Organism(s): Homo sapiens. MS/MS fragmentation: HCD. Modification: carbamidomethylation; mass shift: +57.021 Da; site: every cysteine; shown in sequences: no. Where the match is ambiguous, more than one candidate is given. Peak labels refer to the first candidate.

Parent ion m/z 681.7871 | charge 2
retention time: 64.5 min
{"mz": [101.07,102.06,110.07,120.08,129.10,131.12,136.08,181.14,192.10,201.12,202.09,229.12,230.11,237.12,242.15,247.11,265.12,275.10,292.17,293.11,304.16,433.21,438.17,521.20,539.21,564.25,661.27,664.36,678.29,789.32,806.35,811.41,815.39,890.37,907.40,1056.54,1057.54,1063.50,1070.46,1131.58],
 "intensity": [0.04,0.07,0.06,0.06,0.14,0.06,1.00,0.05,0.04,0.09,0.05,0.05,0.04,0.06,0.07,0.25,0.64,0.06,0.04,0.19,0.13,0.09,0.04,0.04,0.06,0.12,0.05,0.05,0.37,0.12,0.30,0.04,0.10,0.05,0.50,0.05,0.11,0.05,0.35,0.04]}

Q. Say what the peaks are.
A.
304.16: y2 +RE
433.21: y3 +E
564.25: y4 +M
678.29: y5 +N
806.35: y6 +Q
907.40: y7 +T
1070.46: y8 +Y
293.11: b2 +EY
661.27: y5-NH3
789.32: y6-NH3
890.37: y7-NH3
275.10: b2-H2O
438.17: b3-H2O
539.21: b4-H2O
102.06: a1
265.12: a2
230.11: int TQ
101.07: Q immonium
136.08: Y immonium

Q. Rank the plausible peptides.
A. EYYTQNMERE
Probability correct: 99%

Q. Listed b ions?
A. b2.

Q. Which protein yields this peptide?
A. Pre-mRNA-splicing factor RBM22 (RBM22, Q9NW64), residues 115 to 124.

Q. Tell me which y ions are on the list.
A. y2, y3, y4, y5, y6, y7 and y8.